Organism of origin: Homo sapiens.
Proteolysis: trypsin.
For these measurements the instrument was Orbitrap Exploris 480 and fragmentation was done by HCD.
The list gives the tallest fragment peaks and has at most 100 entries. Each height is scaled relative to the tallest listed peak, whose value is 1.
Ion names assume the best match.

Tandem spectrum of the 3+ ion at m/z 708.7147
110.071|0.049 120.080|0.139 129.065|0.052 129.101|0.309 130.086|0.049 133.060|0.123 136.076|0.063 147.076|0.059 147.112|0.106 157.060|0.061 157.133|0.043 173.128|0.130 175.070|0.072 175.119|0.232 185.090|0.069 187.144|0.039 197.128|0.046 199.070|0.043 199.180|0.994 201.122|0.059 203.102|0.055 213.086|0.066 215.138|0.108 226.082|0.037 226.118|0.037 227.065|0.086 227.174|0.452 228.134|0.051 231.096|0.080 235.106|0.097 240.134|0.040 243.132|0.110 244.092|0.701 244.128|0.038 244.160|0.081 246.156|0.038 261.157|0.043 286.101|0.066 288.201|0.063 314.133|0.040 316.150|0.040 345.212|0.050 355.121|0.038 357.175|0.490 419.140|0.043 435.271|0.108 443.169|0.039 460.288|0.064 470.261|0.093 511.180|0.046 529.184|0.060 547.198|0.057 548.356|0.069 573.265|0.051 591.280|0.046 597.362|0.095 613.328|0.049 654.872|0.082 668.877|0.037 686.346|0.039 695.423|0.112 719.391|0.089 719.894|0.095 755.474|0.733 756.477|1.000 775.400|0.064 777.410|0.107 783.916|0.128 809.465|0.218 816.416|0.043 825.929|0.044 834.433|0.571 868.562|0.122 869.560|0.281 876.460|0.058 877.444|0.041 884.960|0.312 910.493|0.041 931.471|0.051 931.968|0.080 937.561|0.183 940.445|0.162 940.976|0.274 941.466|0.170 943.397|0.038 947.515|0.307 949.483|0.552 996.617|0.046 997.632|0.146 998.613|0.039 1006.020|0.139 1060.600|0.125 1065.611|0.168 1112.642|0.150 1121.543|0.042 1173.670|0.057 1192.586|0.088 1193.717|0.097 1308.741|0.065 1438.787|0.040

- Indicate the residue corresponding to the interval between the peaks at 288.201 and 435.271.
  The separation is 147.070, consistent with phenylalanine (F) at residue mass 147.068.

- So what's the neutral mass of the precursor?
  Take the m/z, subtract 1.00728, multiply what remains by 3, and you get 2123.122 Da.

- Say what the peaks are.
  175.12 -> y1 +R; 288.20 -> y2 +L; 435.27 -> y3 +F; 548.36 -> y4 +L; 695.42 -> y5 +F; 809.47 -> y6 +N; 937.56 -> y7 +K; 1065.61 -> y8 +Q; 1193.72 -> y9 +K; 597.36 -> y9++; 1308.74 -> y10 +D; 654.87 -> y10++; 719.39 -> y11++ +E; 783.92 -> y12++ +E; 834.43 -> y13++ +T; 884.96 -> y14++ +T; 949.48 -> y15++ +E; 1006.02 -> y16++ +L; 227.17 -> b2 +LL; 775.40 -> y12-NH3++; 825.93 -> y13-NH3++; 876.46 -> y14-NH3++; 940.98 -> y15-NH3++; 199.18 -> a2; 120.08 -> Imm-F; 719.89 -> y11++ isotope

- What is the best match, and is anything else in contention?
  1. LLETTEEDKQKNFLFLR | 0.99

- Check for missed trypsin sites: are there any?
  2, C-terminal to K9 and K11.

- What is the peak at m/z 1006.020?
  The peak at m/z 1006.020 belongs to y16++, i.e. the last 16 residues (LETTEEDKQKNFLFLR), charge 2+.